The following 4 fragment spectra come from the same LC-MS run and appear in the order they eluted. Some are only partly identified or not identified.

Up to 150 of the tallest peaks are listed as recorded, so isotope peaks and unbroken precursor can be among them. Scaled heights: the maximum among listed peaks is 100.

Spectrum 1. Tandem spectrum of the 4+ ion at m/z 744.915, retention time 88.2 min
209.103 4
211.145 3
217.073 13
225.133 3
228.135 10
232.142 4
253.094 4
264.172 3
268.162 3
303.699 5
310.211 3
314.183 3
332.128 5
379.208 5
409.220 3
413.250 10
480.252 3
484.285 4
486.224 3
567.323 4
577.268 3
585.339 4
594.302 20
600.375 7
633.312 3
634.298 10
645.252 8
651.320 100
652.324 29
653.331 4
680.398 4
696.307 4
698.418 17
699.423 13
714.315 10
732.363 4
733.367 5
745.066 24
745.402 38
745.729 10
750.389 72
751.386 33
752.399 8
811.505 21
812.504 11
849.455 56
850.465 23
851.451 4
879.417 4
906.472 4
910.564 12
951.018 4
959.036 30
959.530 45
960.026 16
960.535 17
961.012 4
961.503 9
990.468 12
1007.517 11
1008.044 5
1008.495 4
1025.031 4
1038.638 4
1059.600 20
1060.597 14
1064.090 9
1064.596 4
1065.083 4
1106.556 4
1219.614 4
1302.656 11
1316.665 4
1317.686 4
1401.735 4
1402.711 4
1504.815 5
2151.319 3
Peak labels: {"211.145": "PI internal", "225.133": "b3-18", "228.135": "VQ internal", "232.142": "y2", "310.211": "PIV internal", "314.183": "b4", "379.208": "y3", "409.220": "GTLH internal", "413.250": "b5", "480.252": "y4", "484.285": "b6", "567.323": "b7-18", "577.268": "y5-17", "585.339": "b7", "594.302": "y5", "633.312": "y6-18", "634.298": "y6-17", "651.320": "y6", "652.324": "y6 13C", "653.331": "y6 13C2", "680.398": "b8-18", "698.418": "b8", "699.423": "b8 13C", "733.367": "y7-17", "750.389": "y7", "751.386": "y7 13C", "811.505": "b9", "812.504": "b9 13C", "849.455": "y8", "850.465": "y8 13C", "910.564": "b10", "959.036": "b19^2+", "959.530": "b19^2+ 13C", "960.026": "b19^2+ 13C2", "960.535": "b19^2+ 13C3", "961.012": "y18-17^2+", "1025.031": "y19-17^2+", "1038.638": "b11", "1059.600": "y10", "1060.597": "y10 13C", "1064.090": "b21^2+", "1064.596": "b21^2+ 13C", "1302.656": "y12", "1401.735": "y13"}
Best match: GKGAVATLLVQQGTLHVQDPIVVGNTFGR via the M+1 peak (90%)
Calculated mass: 2974.6352 Da
Bond coverage: 18 of 28
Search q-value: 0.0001
Species: Streptococcus mutans
Observed mass: 2975.631 Da (M+1 peak)

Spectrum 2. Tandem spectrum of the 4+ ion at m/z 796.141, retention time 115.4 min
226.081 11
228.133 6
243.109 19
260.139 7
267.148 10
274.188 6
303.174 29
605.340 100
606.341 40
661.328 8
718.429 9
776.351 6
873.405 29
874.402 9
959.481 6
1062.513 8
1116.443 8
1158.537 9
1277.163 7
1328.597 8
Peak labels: {"228.133": "NL internal", "267.148": "a2", "274.188": "y2", "303.174": "y5^2+", "605.340": "y5", "606.341": "y5 13C", "718.429": "y6", "1062.513": "y9"}
Best match: FFAENNLEAVLVNKLGEDDDNDIPAYVR via the M+1 peak (35%) / FFAEN[+0.9840]NLEAVLVNKLGEDDDNDIPAYVR (5%) / FFAENN[+0.9840]LEAVLVNKLGEDDDNDIPAYVR (5%) / FFAENNLEAVLVN[+0.9840]KLGEDDDNDIPAYVR (5%) / none of these (50%)
Observed mass: 3180.535 Da (M+1 peak)

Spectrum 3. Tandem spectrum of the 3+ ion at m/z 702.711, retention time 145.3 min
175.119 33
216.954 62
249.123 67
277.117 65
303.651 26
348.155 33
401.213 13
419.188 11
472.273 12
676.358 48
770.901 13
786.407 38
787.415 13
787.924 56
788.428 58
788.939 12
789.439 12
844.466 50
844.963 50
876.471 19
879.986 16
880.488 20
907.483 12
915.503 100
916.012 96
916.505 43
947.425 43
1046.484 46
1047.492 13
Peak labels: {"175.119": "y1", "249.123": "a2", "277.117": "b2", "348.155": "b3", "401.213": "y3", "419.188": "b4", "786.407": "y7", "787.415": "y7 13C", "787.924": "y14^2+", "788.428": "y14^2+ 13C", "879.986": "y16^2+", "880.488": "y16^2+ 13C", "915.503": "y17^2+", "916.012": "y17^2+ 13C"}
Best match: FEAAIAQIIEVLGQTVPER with a sodium ion in place of a proton (+21.982 Da); the site is not settled (40%) / none of these (60%)
Observed mass: 2105.111 Da

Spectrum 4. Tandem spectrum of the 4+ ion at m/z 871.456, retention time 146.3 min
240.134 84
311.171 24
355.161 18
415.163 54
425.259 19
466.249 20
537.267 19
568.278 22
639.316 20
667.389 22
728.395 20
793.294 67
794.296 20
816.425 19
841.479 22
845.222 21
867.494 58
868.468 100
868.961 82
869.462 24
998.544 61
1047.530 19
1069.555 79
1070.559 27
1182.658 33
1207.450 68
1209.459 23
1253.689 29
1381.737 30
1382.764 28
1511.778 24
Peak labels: {"355.161": "PQE internal", "425.259": "y3", "537.267": "y4-17", "667.389": "y5", "728.395": "b7", "816.425": "b16^2+", "841.479": "b8", "867.494": "y7", "868.468": "y16^2+", "998.544": "y8", "1182.658": "y10", "1253.689": "y11", "1381.737": "y13"}
Best match: ANKDSLVLFDELGAGTDPQEGAALAMSILEHLR via the M+1 peak (90%)
Calculated mass: 3480.7559 Da
Bond coverage: 11 of 32
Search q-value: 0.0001
Species: Streptococcus mutans
Observed mass: 3481.795 Da (M+1 peak)

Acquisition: Biological source: Streptococcus mutans serotype C. Experimental condition: material: cytoplasmic membrane; medium: Terleckyj defined medium; genotype: srtA deletion. The proteins had been digested by trypsin. The instrument in this experiment was Q Exactive HF.